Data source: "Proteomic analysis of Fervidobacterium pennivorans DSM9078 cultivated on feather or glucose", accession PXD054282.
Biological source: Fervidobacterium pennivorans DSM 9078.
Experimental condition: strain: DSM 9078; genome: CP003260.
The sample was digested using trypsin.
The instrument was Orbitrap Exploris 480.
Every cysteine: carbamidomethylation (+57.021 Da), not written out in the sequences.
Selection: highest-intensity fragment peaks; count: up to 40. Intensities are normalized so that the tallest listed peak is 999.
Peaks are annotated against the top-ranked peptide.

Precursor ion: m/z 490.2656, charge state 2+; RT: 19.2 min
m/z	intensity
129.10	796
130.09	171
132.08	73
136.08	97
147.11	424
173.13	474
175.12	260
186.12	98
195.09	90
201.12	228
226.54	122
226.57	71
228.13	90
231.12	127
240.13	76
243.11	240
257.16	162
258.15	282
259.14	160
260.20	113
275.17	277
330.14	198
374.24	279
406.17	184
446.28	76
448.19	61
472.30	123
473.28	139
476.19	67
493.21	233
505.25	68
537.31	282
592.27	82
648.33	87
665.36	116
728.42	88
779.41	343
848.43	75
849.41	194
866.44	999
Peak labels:
y1: 147.11
y2: 275.17
y3: 374.24
y4: 537.31
y5: 665.36
y6: 779.41
y7: 866.44
b2: 201.12
y1-H2O: 129.10
y1-NH3: 130.09
y2-H2O: 257.16
y2-NH3: 258.15
y5-NH3: 648.33
y7-H2O: 848.43
y7-NH3: 849.41
a2: 173.13
internal VQ: 228.13
internal NQ: 243.11
internal SNQ: 330.14
internal NQY: 406.17
internal SNQY: 493.21
internal NQYV: 505.25
Imm-Y: 136.08
Call: ISNQYVQK (prob. 99%)
Molecular formula: C43H70N12O14
Intensity explained: 78%
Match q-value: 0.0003
From protein: RNA-binding protein with ribosomal protein S1 domain (Ferpe_0417, H9UAL4)
Taxon: Fervidobacterium pennivorans
Precursor neutral mass: 978.517 Da
Order not fixed by the main ion series: none